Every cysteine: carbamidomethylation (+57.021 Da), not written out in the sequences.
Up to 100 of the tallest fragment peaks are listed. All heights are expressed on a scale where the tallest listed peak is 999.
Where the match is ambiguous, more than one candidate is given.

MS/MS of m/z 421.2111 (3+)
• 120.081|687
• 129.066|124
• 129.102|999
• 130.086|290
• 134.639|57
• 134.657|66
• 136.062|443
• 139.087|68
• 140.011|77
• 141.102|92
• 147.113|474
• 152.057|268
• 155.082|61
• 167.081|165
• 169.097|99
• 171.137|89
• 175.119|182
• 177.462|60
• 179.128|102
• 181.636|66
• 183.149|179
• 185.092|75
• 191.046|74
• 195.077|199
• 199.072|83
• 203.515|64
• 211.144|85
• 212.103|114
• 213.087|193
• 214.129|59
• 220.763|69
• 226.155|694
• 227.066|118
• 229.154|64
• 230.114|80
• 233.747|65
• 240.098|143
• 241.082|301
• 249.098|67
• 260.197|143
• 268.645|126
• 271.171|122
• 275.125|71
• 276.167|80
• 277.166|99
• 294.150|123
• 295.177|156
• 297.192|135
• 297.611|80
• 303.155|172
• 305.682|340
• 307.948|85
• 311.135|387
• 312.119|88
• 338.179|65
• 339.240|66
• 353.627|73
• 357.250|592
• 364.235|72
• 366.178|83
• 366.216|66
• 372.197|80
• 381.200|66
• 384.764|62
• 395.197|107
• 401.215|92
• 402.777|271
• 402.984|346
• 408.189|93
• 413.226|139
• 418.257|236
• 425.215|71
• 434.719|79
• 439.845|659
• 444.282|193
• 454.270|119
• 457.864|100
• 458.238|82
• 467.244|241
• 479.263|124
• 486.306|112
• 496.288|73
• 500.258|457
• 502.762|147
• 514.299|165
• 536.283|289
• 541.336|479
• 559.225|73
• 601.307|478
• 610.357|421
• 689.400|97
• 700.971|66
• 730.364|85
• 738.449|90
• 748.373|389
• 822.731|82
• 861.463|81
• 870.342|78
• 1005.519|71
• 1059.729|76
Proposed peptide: QEAPKS[+79.9663]PSPLK
ID confidence: 0.99
Could also be: none in contention
PTMs: phosphorylation on S6 | Formula: C52H89N14O20P | Precursor mass error: -0.0 ppm | Matched intensity: 39% | Cleavages seen: 7 of 10 | Precursor neutral mass: 1260.611 Da | Residues the ladder does not order: Q1-E2, P4-S6
Labelled peaks:
129.102 y1-H2O
130.086 y1-NH3
147.113 y1
179.128 y3++
214.129 y4-NH3++
230.114 a2
240.098 b2-H2O
241.082 b2-NH3
260.197 y2
268.645 b5-H2O++
271.171 y5++
297.192 int. APK
305.682 y6-H3PO4++
311.135 b3-H2O
312.119 b3-NH3
339.240 y3-H2O
357.250 y3
408.189 b4-H2O
418.257 y8-H3PO4++
444.282 y4
458.238 y8-H2O++
467.244 y8++
502.762 y9++
536.283 b5-H2O
541.336 y5
610.357 y6-H3PO4
738.449 y7-H3PO4

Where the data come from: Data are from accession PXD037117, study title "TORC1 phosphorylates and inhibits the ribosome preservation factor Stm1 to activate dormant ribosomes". Species in the dataset: Saccharomyces cerevisiae and Homo sapiens. Sample details: extract: phosphopeptides (Fe(III)-IMAC enrichment). What were the spectra measured on? Orbitrap Fusion Lumos.